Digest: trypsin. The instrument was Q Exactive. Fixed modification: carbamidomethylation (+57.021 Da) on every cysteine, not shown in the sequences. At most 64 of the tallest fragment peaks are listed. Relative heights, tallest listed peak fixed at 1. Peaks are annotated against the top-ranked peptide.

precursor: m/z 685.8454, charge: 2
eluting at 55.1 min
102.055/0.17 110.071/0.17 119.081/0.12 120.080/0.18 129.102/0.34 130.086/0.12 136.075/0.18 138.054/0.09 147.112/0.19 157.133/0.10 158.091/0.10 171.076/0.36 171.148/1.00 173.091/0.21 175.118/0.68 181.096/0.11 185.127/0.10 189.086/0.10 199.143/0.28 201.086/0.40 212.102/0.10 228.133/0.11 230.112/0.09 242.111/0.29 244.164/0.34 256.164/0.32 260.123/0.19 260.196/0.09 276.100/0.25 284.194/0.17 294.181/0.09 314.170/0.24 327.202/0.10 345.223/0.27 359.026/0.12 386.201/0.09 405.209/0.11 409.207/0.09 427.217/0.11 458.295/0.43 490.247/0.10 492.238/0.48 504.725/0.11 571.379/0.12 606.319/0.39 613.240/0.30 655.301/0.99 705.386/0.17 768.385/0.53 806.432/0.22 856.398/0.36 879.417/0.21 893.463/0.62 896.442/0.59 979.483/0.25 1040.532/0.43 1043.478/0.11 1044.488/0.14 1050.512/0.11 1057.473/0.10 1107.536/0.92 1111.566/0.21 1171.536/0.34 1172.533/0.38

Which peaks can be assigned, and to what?
  175.118 y1
  606.319 y6
  705.386 y7
  806.432 y8
  893.463 y9
  1040.532 y10
  1111.566 y11
  189.086 b2
  260.123 b3
  158.091 y1-NH3
  171.076 b2-H2O
  242.111 b3-H2O
  212.102 int. SAA-H2O
  230.112 int. SAA
  120.080 immonium F

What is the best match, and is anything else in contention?
1) TSAAFSTVGSTVSR (confidence 0.99)
Probably co-isolated: VVGAM(+15.99)QLYSTER, 2+, precursor 685.34. Ions: b2 199.143, b3 256.164, b4 327.202, y3 405.209, y4 492.238, y5 655.301, y6 768.385, y7 896.442, y8 1043.478, y10 1171.536